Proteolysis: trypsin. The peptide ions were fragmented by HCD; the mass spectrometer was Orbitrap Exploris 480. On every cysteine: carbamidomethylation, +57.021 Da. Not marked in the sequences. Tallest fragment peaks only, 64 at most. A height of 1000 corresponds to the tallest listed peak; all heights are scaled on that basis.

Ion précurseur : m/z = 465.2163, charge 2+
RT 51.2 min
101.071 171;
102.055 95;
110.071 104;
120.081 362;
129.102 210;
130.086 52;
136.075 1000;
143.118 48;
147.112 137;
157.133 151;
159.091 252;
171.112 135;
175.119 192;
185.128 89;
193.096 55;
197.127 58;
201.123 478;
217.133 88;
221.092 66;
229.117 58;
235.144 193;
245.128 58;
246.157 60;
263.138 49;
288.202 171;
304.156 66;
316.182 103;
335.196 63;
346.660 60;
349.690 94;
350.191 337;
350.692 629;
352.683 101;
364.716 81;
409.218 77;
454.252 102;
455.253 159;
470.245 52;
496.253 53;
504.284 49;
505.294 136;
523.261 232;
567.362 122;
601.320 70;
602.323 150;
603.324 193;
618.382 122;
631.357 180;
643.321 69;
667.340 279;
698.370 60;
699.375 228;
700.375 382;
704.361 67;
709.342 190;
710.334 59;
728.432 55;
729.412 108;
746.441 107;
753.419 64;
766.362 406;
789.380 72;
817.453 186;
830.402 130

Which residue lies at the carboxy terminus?
That is arginine (R).

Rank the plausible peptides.
YGWNYAR (99%)

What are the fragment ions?
136.075 -> Imm-Y, 766.362 -> y6, 159.091 -> Imm-W, 523.261 -> y4, 175.119 -> y1, 709.342 -> y5, 409.218 -> y3, 221.092 -> b2, 346.660 -> y5-NH3++, 246.157 -> y2, 193.096 -> a2

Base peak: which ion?
The ion at m/z 136.075 is Imm-Y, corresponding to the immonium ion of tyrosine.

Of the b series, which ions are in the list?
b2.